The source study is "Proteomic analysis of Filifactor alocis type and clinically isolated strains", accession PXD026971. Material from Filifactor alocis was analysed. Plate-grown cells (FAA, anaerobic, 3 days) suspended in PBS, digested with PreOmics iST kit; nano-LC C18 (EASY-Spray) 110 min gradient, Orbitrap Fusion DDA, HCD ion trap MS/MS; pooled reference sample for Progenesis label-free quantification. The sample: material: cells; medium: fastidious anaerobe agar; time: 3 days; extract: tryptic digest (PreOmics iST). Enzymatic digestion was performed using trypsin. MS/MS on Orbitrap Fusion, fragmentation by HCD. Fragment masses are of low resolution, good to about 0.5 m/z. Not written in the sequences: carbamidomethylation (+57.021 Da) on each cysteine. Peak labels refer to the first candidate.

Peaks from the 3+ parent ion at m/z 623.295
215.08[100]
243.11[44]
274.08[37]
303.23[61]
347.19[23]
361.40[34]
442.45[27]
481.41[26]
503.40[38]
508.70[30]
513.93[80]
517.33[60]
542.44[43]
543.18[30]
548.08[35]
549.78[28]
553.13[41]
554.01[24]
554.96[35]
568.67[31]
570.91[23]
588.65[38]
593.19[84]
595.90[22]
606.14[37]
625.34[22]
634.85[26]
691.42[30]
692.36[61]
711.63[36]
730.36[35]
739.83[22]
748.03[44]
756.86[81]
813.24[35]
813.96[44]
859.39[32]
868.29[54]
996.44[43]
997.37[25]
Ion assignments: a2 at 215.08, y13^2+ at 756.86, y12^2+ at 692.36, y2 at 303.23, y7 at 868.29, b2 at 243.11, y8 at 996.44, y5 at 606.14, y14^2+ at 813.24, y11^2+ at 634.85, y8 iso1 at 997.37
Best match: ELLEDNSAQFDTSDKR
Conf.: 99%
Modifications: none
Chemical formula: C77H122N22O32
Calculated mass: 1866.8595 Da
Bonds covered: 8 of 15
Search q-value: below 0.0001
Protein match: Iron-only hydrogenase maturation rSAM protein HydG (hydG, D6GSQ0)
Position in protein: 354-369